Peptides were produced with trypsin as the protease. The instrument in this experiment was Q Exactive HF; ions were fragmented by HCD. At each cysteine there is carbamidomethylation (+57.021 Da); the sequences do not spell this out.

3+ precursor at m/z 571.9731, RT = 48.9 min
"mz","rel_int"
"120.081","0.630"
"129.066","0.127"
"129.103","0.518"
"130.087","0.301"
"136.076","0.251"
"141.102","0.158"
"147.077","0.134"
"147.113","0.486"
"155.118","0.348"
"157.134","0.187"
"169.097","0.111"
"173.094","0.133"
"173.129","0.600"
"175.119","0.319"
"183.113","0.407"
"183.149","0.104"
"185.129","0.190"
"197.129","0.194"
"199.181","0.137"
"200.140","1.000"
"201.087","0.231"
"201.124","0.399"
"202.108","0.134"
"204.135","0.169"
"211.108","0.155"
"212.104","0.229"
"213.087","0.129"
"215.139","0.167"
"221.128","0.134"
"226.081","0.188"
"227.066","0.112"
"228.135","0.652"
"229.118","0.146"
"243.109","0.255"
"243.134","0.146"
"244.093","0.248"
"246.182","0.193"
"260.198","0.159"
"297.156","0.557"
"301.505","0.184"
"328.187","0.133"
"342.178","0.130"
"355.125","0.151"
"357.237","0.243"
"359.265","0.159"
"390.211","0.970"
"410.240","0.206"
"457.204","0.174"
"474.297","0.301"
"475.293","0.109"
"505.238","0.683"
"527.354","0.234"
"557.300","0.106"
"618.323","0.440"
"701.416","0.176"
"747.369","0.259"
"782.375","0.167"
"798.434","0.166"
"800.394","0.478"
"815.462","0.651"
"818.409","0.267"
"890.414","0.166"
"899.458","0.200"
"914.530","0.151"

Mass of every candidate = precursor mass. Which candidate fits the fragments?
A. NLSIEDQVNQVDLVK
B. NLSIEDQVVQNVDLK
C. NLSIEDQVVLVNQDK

The answer is A.

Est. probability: 99%
Fragment annotation:
147.113 y1
246.182 y2
359.265 y3
474.297 y4
701.416 y6
815.462 y7
914.530 y8
228.135 b2
557.300 b5
800.394 b7
899.458 b8
129.103 y1-H2O
130.087 y1-NH3
798.434 y7-NH3
211.108 b2-NH3
297.156 b3-H2O
410.240 b4-H2O
782.375 b7-H2O
200.140 a2
328.187 internal VDL
342.178 internal QVN
457.204 internal DQVN